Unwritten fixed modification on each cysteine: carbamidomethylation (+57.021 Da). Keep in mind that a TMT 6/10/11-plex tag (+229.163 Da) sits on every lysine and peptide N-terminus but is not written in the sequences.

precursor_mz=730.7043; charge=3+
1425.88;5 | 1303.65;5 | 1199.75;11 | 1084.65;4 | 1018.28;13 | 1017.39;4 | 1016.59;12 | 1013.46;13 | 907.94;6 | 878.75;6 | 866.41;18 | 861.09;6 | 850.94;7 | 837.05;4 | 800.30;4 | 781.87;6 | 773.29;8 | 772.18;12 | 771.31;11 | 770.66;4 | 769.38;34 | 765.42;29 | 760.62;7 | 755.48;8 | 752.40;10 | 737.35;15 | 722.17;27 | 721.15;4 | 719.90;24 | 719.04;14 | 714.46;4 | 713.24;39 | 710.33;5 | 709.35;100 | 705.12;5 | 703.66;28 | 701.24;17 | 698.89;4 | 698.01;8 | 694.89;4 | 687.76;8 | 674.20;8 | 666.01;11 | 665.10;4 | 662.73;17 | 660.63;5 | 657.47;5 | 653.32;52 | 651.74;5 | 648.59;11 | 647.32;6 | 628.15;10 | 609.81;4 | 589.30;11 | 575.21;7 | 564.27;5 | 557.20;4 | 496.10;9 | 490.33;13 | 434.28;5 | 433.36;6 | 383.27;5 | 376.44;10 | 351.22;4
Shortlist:
1. M[Oxidation]NHHPEWFNVYNK | 99%
Molecular formula: C95[13C]8H146N24[15N]2O25S; Monoisotopic mass: 2189.0882 Da; Intensity explained: 43%; Protein's organism: Mus musculus; Observed mass: 2189.091 Da
Peaks accounted for:
- y1, 376.44
- y2, 490.33
- y3, 653.32
- y4, 752.40
- y5, 866.41
- y6, 1013.46
- y7, 1199.75
- y8++, 665.10
- y9, 1425.88
- y9++, 713.24
- y10++, 781.87
- b3, 628.15
- b4, 765.42
- b4++, 383.27
- b6++, 496.10
- b7++, 589.30
- b8++, 662.73
- b9++, 719.90
- b10++, 769.38
- a4, 737.35

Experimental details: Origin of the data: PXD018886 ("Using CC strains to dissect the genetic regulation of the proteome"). organism=Mus musculus. Conditions of this sample: material: liver; strain: Collaborative Cross inbred strains (mixed); mixed: 10 Collaborative Cross mice of both sexes plus pooled reference channel. enzyme=trypsin. Spectra from Orbitrap Fusion Lumos, fragmentation method CID. Fragment tolerance: 0.5 m/z.